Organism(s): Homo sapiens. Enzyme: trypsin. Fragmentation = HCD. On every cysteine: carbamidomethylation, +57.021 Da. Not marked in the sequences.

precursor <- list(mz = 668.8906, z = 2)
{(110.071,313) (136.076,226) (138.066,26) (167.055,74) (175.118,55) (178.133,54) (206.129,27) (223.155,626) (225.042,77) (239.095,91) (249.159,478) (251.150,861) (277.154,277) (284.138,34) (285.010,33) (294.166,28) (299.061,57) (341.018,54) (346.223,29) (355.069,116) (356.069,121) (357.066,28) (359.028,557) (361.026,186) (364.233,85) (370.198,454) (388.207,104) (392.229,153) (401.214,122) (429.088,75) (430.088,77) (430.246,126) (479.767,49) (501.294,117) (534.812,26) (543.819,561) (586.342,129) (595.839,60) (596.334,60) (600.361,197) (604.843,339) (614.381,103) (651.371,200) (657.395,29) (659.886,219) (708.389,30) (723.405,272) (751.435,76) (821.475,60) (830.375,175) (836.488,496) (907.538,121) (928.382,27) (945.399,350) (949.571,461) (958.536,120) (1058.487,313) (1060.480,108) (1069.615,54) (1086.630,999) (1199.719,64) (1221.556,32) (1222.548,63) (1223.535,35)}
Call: HLHILHRPWK (99%)
Mods: none; Elemental formula: C64H97N21O11; Precursor mass error: -0.7 ppm; Explained intensity: 57%; Protein match: Zinc finger protein 219 (ZNF219, Q9P2Y4); Location: 181-190; Order not shown by the fragments: P8-W9
Ion assignments:
1086.630: y8
251.150: b2
223.155: a2
543.819: y8++
836.488: y6
949.571: y7
370.198: b3-H2O
110.071: imm(H)
723.405: y5
659.886: precursor-H2O++
600.361: y9++
586.342: y4
430.246: y3
907.538: b7
501.294: b4
388.207: b3
614.381: b5
364.233: internal-LHI
751.435: b6
1199.719: y9
595.839: b9++
1069.615: y8-NH3
284.138: internal-PW
294.166: internal-HR